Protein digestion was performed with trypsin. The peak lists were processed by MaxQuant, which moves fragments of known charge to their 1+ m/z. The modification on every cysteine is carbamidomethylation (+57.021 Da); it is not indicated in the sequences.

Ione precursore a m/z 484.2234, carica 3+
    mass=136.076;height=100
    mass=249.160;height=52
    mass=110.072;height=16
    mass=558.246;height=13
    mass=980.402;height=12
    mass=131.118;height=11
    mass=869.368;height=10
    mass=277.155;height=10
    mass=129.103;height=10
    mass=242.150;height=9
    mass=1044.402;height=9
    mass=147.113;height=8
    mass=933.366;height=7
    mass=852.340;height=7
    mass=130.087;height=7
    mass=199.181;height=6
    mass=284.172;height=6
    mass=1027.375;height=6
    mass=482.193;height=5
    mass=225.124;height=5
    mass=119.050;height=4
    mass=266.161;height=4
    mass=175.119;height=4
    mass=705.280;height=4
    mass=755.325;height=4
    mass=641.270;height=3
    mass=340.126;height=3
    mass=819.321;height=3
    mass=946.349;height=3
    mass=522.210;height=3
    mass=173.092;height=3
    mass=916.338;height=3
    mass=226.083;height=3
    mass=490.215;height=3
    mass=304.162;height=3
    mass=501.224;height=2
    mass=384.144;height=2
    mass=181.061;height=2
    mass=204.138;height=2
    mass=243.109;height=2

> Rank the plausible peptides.
YIIQNNM(ox)GGCHK
Certainty: very strong, 99%

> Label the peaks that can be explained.
| m/z | ion |
|---|---|
| 110.07 | imm H |
| 129.10 | y1-H2O |
| 130.09 | y1-NH3 |
| 136.08 | imm Y |
| 147.11 | y1 |
| 242.15 | internal-IQ |
| 243.11 | internal-QN |
| 249.16 | a2 |
| 266.16 | y2-H2O |
| 277.16 | b2 |
| 284.17 | y2 |
| 501.22 | y4 |
| 558.25 | y5 |
| 705.28 | y6 |
| 755.33 | y7-CH4SO |
| 819.32 | y7 |
| 869.37 | y8-CH4SO |
| 916.34 | y8-NH3 |
| 933.37 | y8 |
| 1044.40 | y9-NH3 |

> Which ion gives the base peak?
m/z 136.076 is due to imm Y, that is, the immonium ion of tyrosine.

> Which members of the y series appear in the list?
y1, y2, y4, y5, y6, y7 and y8.

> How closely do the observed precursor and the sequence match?
Error in ppm: -0.6 (calculated m/z 484.2237).